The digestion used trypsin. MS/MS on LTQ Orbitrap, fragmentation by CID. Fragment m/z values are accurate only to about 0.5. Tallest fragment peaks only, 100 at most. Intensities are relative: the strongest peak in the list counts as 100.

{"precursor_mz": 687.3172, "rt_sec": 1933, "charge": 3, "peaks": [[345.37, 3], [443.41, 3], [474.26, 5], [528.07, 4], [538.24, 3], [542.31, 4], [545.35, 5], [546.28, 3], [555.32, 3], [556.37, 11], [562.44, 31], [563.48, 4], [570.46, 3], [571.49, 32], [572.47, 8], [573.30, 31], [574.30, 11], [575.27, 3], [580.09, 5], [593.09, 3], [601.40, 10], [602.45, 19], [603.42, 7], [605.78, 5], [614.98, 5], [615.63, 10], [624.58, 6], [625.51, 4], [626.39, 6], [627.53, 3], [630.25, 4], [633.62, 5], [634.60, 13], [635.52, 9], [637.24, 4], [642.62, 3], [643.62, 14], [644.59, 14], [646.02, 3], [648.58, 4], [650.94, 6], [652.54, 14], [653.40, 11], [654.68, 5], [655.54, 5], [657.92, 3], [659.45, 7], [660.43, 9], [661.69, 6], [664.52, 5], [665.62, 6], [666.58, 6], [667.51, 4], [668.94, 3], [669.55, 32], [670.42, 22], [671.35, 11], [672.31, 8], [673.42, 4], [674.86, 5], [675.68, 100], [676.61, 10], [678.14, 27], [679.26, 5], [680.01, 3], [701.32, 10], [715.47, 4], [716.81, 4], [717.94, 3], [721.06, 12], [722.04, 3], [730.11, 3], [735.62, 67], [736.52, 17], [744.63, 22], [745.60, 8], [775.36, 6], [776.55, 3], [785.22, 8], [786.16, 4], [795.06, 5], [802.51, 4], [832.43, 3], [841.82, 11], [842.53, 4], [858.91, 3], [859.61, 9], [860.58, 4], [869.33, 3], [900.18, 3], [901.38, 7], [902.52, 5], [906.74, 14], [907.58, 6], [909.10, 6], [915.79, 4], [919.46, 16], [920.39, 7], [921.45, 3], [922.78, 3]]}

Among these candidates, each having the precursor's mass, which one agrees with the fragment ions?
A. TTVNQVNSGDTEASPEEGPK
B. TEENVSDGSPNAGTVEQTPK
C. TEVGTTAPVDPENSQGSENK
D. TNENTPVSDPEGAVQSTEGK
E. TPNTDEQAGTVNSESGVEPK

B, namely TEENVSDGSPNAGTVEQTPK.

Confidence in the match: near certain
Labelled peaks:
ion	m/z
y3	345.37
y5	602.45
y7	802.51
y8	859.61
y11²⁺	571.49
y13²⁺	643.62
y15²⁺	744.63
b4	474.26
b5	573.30
b6	660.43
b7	775.36
b8	832.43
b9	919.46
b12²⁺	601.40
y11-H2O²⁺	562.44
y15-H2O²⁺	735.62
b5-NH3	556.37
b15-H2O²⁺	721.06
y6 or y14²⁺	701.32
b5 isotope	574.30
y5 isotope	603.42
b7 isotope	776.55
y8 isotope	860.58
b9 isotope	920.39